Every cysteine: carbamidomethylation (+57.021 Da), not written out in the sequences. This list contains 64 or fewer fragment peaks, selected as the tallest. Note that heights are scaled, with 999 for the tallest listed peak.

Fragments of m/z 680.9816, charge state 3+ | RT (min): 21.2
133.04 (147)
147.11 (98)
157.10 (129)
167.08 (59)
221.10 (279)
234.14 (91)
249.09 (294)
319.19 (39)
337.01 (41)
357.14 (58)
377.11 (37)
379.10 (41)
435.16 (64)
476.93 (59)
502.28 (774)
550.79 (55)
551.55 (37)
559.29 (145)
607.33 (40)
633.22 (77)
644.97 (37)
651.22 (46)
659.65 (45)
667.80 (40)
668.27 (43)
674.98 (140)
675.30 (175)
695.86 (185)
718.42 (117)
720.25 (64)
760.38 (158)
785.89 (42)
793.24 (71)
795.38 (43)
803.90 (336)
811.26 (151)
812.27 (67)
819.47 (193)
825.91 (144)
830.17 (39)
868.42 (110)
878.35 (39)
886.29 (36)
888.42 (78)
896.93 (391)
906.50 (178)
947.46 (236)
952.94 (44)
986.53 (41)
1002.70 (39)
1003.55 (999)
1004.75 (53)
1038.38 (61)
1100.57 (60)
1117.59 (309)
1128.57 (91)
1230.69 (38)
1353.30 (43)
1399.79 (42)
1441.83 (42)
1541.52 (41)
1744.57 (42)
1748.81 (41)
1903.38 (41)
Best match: M(ox)TGESECLNPSTQSRISK - very high
Theoretical neutral mass: 2039.9252 Da | Precursor error: -1.1 ppm | Explained intensity: 80% | Cleavages seen: 14 of 17 | Protein match: STE20-like serine/threonine-protein kinase (SLK, Q9H2G2) | Location: 1206-1223 | Precursor neutral mass: 2039.923 Da | Stretches of unproven order: Q13-I16
Peak annotations:
m/z 147.11: y1 +K
m/z 234.14: y2 +S
m/z 718.42: y6
m/z 819.47: y7 +T
m/z 906.50: y8 +S
m/z 1003.55: y9 +P
m/z 502.28: y9^2
m/z 1117.59: y10 +N
m/z 559.29: y10^2
m/z 1230.69: y11 +L
m/z 695.86: y12^2 +C
m/z 760.38: y13^2 +E
m/z 803.90: y14^2 +S
m/z 868.42: y15^2 +E
m/z 896.93: y16^2 +G
m/z 947.46: y17^2 +T
m/z 249.09: b2 +M(ox)T
m/z 435.16: b4 +GE
m/z 651.22: b6 +SE
m/z 811.26: b7 +C
m/z 1038.38: b9 +LN
m/z 986.53: y9-NH3
m/z 1100.57: y10-NH3
m/z 550.79: y10-NH3^2
m/z 607.33: y11-NH3^2
m/z 795.38: y14-NH3^2
m/z 888.42: y16-NH3^2
m/z 633.22: b6-H2O
m/z 793.24: b7-H2O
m/z 221.10: a2
m/z 659.65: prec-CH4SO^3
m/z 674.98: prec-H2O^3
m/z 675.30: prec-NH3^3
m/z 133.04: Imm-C(cam)

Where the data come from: The specimen is from Homo sapiens. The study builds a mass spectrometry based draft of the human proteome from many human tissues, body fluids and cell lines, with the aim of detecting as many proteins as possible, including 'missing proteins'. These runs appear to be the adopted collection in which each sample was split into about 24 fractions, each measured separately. The proteins had been digested by trypsin. The data were collected using HCD fragmentation.